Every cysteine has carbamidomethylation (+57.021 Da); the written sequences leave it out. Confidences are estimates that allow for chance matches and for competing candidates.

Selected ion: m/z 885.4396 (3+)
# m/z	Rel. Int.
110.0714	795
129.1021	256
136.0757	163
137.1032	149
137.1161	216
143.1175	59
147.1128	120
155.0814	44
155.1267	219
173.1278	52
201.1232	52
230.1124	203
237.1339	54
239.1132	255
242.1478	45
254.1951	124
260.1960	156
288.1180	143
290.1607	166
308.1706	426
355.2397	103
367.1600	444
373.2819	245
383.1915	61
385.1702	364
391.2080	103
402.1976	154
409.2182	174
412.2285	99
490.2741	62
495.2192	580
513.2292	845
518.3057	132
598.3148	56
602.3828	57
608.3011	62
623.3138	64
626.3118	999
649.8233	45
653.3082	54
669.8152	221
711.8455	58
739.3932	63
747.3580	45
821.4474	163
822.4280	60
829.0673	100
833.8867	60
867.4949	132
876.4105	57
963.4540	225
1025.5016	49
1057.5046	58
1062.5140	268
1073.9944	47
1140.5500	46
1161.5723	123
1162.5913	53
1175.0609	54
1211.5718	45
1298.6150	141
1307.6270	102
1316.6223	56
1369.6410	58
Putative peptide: AVHTVDFTADK[+8.0142]YHVVSGADDYTVK[+8.0142] [near certain]
Calculated mass: 2653.2995 Da | Share of listed intensity explained: 35% | Protein: U3 small nucleolar RNA-associated protein 15 homolog (UTP15, Q8TED0) | Location: 124-147 | Taxon: Homo sapiens
Peak annotations: 110.0714 Imm-H, 136.0757 Imm-Y, 137.1161 y(1)-18, 143.1175 a(2), 155.1267 y(1), 254.1951 y(2), 288.1180 TAD internal, 290.1607 b(3)-18, 308.1706 b(3), 355.2397 y(3), 391.2080 b(4)-18, 409.2182 b(4), 490.2741 b(5)-18, 518.3057 y(4), 623.3138 b(6), 649.8233 y(12)^2, 747.3580 b(13)^2, 876.4105 y(8), 963.4540 y(9), 1057.5046 b(10), 1062.5140 y(10), 1161.5723 y(11)

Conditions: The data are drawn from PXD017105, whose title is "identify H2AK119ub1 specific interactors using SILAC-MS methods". Source species: Homo sapiens. Sample details: strain: HEK293T; material: nuclear extract pull-down; extract: mononucleosome pull-down, in-gel digest; bait: H2AK119ub1 mononucleosome and unmodified H2A mononucleosome mixed. Digest: trypsin. MS instrument: Q Exactive | fragmentation: HCD.